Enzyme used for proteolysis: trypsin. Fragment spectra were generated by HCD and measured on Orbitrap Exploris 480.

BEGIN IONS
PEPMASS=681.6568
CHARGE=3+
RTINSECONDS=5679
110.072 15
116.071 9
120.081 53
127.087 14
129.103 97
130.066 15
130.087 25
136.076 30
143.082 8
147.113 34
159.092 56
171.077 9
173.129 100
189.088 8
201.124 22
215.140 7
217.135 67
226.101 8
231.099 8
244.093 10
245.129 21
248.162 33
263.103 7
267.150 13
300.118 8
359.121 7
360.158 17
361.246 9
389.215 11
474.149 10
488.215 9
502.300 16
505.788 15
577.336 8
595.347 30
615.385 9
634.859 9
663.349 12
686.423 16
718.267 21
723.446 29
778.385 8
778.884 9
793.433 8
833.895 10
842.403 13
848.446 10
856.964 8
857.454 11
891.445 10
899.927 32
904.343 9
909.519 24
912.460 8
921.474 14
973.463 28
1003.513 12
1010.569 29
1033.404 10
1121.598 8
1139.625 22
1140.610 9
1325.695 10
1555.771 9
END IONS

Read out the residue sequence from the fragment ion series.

Precursor (3+) at m/z 681.6568: neutral mass 2041.949 Da.

The y series goes from the C-terminus, and its starting value is water plus a proton (19.018):
y1 147.113: +128.095 = K
y2 248.162: +101.049 = T
y3 361.246: +113.084 = L/I
y5 595.347: +234.101 = maybe A + Y, or F + S, or H + P; order not shown
y6 723.446: +128.099 = K
y7 909.519: +186.073 = W
y8 1010.569: +101.050 = T
y9 1139.625: +129.056 = E
y10 1325.695: +186.070 = W
Intact peptide (MH+) less the final y ion: 717.26 = a stretch that the mass alone does not identify

b series, reading in from the N-terminus, initial value a proton (1.007):
b2 245.129: +244.122 = maybe F + P, or L/I + M; order not shown
b3 360.158: +115.029 = D
b4 488.215: +128.057 = Q
b6 718.267: +230.052 = a mass that would fit D + D
b7 904.343: +186.076 = W
b8 1033.404: +129.061 = E

Result: {244.122}DQ{230.052}WETWK{234.101}LTK, incomplete where a mass is shown. L = Leu or Ile.

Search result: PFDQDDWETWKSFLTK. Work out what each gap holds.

244.122 = PF (calculated 244.121)
230.052 = DD (calculated 230.054)
234.101 = SF (calculated 234.100)
Peptide mass: 2041.942 Da (calculated).

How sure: 0.99
What each peak is: {"y2-NH3 2+": 116.07, "F immonium": 120.08, "y1-H2O": 129.10, "y1-NH3": 130.09, "y1": 147.11, "W immonium": 159.09, "int(LT)": 215.14, "a2": 217.14, "int(ET)": 231.10, "int(DQ)": 244.09, "b2": 245.13, "y2": 248.16, "int(FD)": 263.10, "int(DQD)": 359.12, "b3": 360.16, "y3": 361.25, "int(DQDD)": 474.15, "b4": 488.22, "y8 2+": 505.79, "y5-H2O": 577.34, "y5": 595.35, "y10 2+": 663.35, "b6": 718.27, "y6": 723.45, "y12 2+": 778.39, "y12 2+ M+1": 778.88, "y13-NH3 2+": 833.90, "y13 2+": 842.40, "y14 2+": 899.93, "b7": 904.34, "y7": 909.52, "y15 2+": 973.46, "y8": 1010.57, "b8": 1033.40, "y9-H2O": 1121.60, "y9": 1139.63, "y10": 1325.70, "y12": 1555.77}